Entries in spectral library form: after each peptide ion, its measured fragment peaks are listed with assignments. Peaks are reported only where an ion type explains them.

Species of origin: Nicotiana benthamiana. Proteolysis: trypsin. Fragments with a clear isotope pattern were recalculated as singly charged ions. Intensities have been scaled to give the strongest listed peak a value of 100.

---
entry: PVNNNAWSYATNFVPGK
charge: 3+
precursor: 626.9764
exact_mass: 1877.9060
mzs: [1479.667, 1462.651, 1200.543, 1117.509, 1083.551, 1028.455, 996.514, 883.407, 865.397, 833.452, 796.371, 779.349, 762.414, 661.367, 610.293, 593.268, 547.323, 539.257, 522.230, 434.204, 425.214, 414.172, 401.218, 400.255, 363.165, 311.171, 301.187, 283.177, 262.119, 234.123, 216.098, 204.134, 197.128, 173.092, 169.133, 159.092, 155.081, 147.113, 136.076, 130.086, 129.102, 127.087, 120.081]
intensities: [7, 3, 5, 5, 8, 6, 8, 12, 9, 12, 5, 6, 15, 7, 25, 12, 5, 13, 5, 4, 5, 4, 8, 9, 5, 3, 100, 4, 3, 4, 6, 11, 4, 4, 8, 40, 18, 9, 52, 4, 8, 7, 28]
ann: ["b13", "b13-NH3", "b11-H2O", "b10", "y10", "b9-H2O", "y9", "b8", "b8-H2O", "y8", "b7", "b7-NH3", "y7", "y6", "b6", "b6-NH3", "y5", "b5", "b5-NH3", "internal ATNF", "b4", "internal NNNA", "internal FVPG", "y4", "internal TNF", "b3", "y3", "a3", "internal NF", "internal NF-CO", "internal TN", "y2", "b2", "internal AT", "a2", "imm W", "internal PG", "y1", "imm Y", "y1-NH3", "y1-H2O", "internal PG-CO", "imm F"]
Estimated probability: 99%